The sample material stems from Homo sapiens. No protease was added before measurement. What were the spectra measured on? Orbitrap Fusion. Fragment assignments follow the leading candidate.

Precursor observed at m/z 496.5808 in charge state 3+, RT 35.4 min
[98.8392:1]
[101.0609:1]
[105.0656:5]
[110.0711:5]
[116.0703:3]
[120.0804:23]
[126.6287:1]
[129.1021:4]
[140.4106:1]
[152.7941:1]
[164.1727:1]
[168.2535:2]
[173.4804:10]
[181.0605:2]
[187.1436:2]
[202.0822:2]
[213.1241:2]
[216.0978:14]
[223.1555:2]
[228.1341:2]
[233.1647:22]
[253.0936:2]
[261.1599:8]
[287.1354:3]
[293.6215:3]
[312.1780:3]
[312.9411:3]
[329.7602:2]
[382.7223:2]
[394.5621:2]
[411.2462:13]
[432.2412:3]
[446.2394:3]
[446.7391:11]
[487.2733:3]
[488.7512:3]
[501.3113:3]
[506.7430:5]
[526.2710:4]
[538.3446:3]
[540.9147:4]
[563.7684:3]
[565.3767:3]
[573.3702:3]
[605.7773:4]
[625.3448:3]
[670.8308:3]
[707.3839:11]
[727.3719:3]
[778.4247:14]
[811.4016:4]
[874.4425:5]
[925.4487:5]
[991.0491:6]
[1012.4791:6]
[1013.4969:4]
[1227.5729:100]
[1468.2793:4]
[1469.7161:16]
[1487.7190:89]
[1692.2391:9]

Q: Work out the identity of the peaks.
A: 110.0711: imm(H), 120.0804: imm(F), 202.0822: internal NS, 216.0978: internal TN, 233.1647: a2, 253.0936: internal DH, 261.1599: b2, 411.2462: y3, 506.7430: y9++, 526.2710: y4, 563.7684: y10++, 605.7773: y11-NH3++, 625.3448: y5, 670.8308: y12++, 811.4016: y7, 925.4487: y8, 1012.4791: y9, 1227.5729: y11, 1487.7190: p

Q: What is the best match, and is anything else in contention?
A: FITNSNGEVDHRV [99%]

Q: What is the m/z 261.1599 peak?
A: The signal at m/z 261.1599 corresponds to b2, namely the first 2 residues (FI), charge 1+.

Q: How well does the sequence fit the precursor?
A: The calculated m/z comes out at 496.5794, for an error of +2.8 ppm.